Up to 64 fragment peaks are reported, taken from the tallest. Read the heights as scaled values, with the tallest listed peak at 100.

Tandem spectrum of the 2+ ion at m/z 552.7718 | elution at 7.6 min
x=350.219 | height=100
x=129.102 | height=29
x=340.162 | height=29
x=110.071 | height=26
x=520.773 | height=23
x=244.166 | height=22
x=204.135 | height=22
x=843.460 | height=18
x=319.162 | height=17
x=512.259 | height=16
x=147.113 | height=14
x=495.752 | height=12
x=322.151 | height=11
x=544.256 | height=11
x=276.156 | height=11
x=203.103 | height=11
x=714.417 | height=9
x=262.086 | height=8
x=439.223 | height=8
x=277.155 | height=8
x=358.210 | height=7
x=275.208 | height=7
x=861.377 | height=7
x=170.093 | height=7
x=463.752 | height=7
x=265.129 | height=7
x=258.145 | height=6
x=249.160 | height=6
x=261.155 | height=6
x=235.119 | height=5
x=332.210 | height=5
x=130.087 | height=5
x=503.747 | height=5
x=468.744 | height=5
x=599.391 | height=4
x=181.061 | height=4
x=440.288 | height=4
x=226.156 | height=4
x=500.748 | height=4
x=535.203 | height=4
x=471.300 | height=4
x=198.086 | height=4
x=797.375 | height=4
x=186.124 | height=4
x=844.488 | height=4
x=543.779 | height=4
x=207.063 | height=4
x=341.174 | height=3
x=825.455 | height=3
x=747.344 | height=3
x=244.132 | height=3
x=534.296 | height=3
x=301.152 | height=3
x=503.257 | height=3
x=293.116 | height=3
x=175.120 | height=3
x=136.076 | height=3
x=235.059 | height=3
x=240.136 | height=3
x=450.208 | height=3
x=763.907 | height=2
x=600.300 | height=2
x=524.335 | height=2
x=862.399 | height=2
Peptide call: NM(ox)EDKLNPK
Estimated confidence: 0.99
Other candidates: none in contention
Modifications: oxidation on M2; Formula: C45H77N13O17S; Explained intensity: 33%; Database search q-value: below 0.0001; Taxon: Methanococcus maripaludis
What each peak is: 129.10 = y1-H2O | 130.09 = y1-NH3 | 147.11 = y1 | 198.09 = b2-CH4SO | 226.16 = y2-H2O | 244.17 = y2 | 262.09 = b2 | 358.21 = y3 | 463.75 = y8-CH4SO^2 | 471.30 = y4 | 495.75 = y8^2 | 520.77 = prec-CH4SO^2 | 544.26 = prec-NH3^2 | 599.39 = y5 | 714.42 = y6 | 747.34 = b6 | 825.46 = y7-H2O | 843.46 = y7 | 861.38 = b7

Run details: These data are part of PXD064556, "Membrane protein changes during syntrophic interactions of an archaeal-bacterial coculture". The study covers Nitratidesulfovibrio vulgaris str. Hildenborough and Methanococcus maripaludis S2. Sample details: treatment: monoculture; material: whole cells; medium: CCMA medium, anaerobic, 37 °C; time: stationary phase. The protease here was trypsin. Acquisition details: instrument Orbitrap Exploris 480, fragmentation HCD.